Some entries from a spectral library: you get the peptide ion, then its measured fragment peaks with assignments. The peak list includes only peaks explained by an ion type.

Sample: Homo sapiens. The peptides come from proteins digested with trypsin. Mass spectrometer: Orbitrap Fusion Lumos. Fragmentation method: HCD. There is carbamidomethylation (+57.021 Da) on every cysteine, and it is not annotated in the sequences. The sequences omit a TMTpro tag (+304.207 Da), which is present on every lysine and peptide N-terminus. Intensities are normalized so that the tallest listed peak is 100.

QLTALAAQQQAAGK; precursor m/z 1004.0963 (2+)
305.2142 26 cleaved tag
405.2785 16 a1
433.2735 78 b1
451.3207 45 y1
508.3419 91 y2
546.3574 56 b2
579.3787 70 y3
647.4055 70 b3
650.4160 54 y4
718.4423 83 b4
761.4512 12 y5-NH3
778.4749 41 y5
831.5266 96 b5
889.5072 12 y6-NH3
902.5637 100 b6
906.5330 36 y6
973.6011 59 b7
995.0895 14 prec-H2O 2+
995.5822 53 prec-NH3 2+
1017.5707 17 y7-NH3
1034.5924 43 y7
1101.6595 40 b8
1105.6293 60 y8
1176.6646 63 y9
1229.7178 26 b9
1289.7513 33 y10
1357.7764 40 b10
1360.7854 26 y11
1428.8151 37 b11
1461.8351 30 y12
1499.8514 26 b12
1574.9130 27 y13
How sure: 0.99

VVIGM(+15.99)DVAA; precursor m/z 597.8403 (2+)
143.1181 2 int. IG-CO
161.0922 11 y2
171.1129 3 int. IG
187.1078 16 int. DV-CO
205.0642 13 int. GM(+15.99)
215.1027 3 int. DV
235.0750 1 int. M(+15.99)D-CO
263.0699 17 int. M(+15.99)D
286.1397 2 int. DVA
305.2149 2 cleaved tag
318.1484 3 int. IGM(+15.99)
320.0913 55 int. GM(+15.99)D
362.1383 2 int. M(+15.99)DV
376.2886 6 a1
404.2836 38 b1
433.1754 21 int. IGM(+15.99)D
475.3571 4 a2
503.3521 100 b2
588.4412 6 a3
616.4361 96 b3
673.4573 70 b4
756.4946 5 b5-CH4SO
820.4924 15 b5
871.5211 30 b6-CH4SO
935.5190 69 b6
970.5900 2 b7-CH4SO
1034.5865 1 b7
How sure: 0.99

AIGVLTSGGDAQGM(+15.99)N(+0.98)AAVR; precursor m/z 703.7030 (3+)
171.0762 5 int. TS-H2O
175.1187 14 y1
189.0867 3 int. TS
197.1281 5 int. LT-H2O
215.1387 5 int. LT
230.0768 5 int. GGD
274.1871 7 y2
301.1136 2 int. GGDA
305.2143 3 cleaved tag
317.1088 8 int. SGGD
345.2242 8 y3
376.2516 12 b1
416.2613 20 y4
489.3357 14 b2
531.2880 9 y5
546.3571 55 b3
617.4304 14 a4
645.4256 100 b4
671.3466 24 y7-CH4SO
678.3229 4 y6
730.5150 3 a5
735.3445 33 y7
758.5091 45 b5
782.3789 5 y16 2+
799.4048 12 y8-CH4SO
841.5457 5 b6-H2O
846.3777 5 y8-NH3
859.5566 15 b6
863.4031 12 y8
870.4415 14 y9-CH4SO
928.5792 3 b7-H2O
934.4393 12 y9
946.5872 3 b7
985.4678 6 y10-CH4SO
1003.6095 2 b8
1042.4896 11 y11-CH4SO
1049.4673 5 y10
1099.5109 19 y12-CH4SO
1106.4871 9 y11
1163.5088 13 y12
1175.6560 5 b10
1186.5430 16 y13-CH4SO
1246.6904 3 b11
1250.5415 11 y13
1287.5911 10 y14-CH4SO
1351.5892 5 y14
How sure: 0.99